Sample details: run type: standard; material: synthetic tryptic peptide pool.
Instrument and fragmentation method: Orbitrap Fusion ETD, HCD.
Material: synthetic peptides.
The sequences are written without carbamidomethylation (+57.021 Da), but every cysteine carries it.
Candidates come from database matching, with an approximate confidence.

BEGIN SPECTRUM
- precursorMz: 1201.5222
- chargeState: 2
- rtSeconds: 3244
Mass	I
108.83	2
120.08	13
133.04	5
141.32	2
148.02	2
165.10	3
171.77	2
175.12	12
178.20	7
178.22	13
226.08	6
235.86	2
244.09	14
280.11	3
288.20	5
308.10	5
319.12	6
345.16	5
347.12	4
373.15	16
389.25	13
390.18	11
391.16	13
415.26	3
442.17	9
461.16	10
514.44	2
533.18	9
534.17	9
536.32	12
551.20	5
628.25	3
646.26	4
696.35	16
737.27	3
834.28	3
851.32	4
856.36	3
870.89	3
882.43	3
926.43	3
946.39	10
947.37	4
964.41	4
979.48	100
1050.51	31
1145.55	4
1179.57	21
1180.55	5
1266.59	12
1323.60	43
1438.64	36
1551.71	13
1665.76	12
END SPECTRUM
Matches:
1. ENFCWNLDGSEAPWCFTLR (confidence 0.99)
Modified residues: only the fixed ones; Monoisotopic mass: 2401.0256 Da; Bonds covered: 17 of 18
Fragment assignments: y7 at 979.48 | y11 at 1323.60 | y12 at 1438.64 | y8 at 1050.51 | y9 at 1179.57 | b3-H2O at 373.15 | y5 at 696.35 | b2 at 244.09 | Imm-F at 120.08 | b3 at 391.16 | y13 at 1551.71 | y3 at 389.25 | y14 at 1665.76 | y1 at 175.12 | y10 at 1266.59 | y4 at 536.32 | int CWN at 461.16 | b7-H2O at 946.39 | b4-NH3 at 534.17 | b4-H2O at 533.18 | int CW-CO at 319.12 | b2-H2O at 226.08 | y2 at 288.20 | int FC at 308.10 | Imm-C(cam) at 133.04 | b4 at 551.20 | b6 at 851.32 | int CW at 347.12 | b7-NH3 at 947.37 | b7 at 964.41 | y6 at 882.43 | b5 at 737.27 | b6-NH3 at 834.28 | y15++ at 926.43 | int FC-CO at 280.11